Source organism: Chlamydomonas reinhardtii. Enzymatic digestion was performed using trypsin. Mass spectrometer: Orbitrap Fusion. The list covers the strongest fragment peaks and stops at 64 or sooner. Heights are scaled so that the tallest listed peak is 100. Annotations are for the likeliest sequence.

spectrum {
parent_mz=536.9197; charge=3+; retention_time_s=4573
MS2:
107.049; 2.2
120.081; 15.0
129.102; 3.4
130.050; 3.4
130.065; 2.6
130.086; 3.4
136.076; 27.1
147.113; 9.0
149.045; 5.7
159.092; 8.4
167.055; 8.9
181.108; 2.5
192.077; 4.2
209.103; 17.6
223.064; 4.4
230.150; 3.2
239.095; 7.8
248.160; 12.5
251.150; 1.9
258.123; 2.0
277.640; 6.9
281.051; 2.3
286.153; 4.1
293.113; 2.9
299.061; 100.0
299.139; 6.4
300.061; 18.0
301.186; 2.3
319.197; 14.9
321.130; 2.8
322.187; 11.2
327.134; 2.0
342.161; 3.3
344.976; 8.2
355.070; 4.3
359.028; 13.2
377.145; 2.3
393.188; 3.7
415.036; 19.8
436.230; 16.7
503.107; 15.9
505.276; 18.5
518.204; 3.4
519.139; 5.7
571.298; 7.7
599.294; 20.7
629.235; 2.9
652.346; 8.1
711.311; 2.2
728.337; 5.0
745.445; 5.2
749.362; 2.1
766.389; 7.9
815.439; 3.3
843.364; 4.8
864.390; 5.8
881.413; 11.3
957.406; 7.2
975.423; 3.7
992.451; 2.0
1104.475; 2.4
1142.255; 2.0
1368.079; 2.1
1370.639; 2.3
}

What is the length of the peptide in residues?
13 residues in total.

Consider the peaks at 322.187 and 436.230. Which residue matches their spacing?
Here the gap is 114.043, a match for asparagine (N) with its residue mass of 114.043.

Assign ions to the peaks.
y1: 147.113
y2: 248.160
y3: 319.197
y4: 505.276
y5: 652.346
y6: 766.389
y7: 881.413
b2: 209.103
b3: 322.187
b4: 436.230
b5: 599.294
b6: 728.337
b7: 843.364
b8: 957.406
b9: 1104.475
y1-H2O: 129.102
y1-NH3: 130.086
y2-H2O: 230.150
y3-H2O: 301.186
y6-NH3: 749.362
y7-NH3: 864.390
y8-H2O: 992.451
b6-NH3: 711.311
a2: 181.108
a5: 571.298
int. HL: 251.150
int. WA: 258.123
int. YE: 293.113
int. DNF: 377.145
Imm-F: 120.081
Imm-Y: 136.076
Imm-W: 159.092

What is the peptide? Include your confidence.
- AHLNYEDNFWATK (near certain)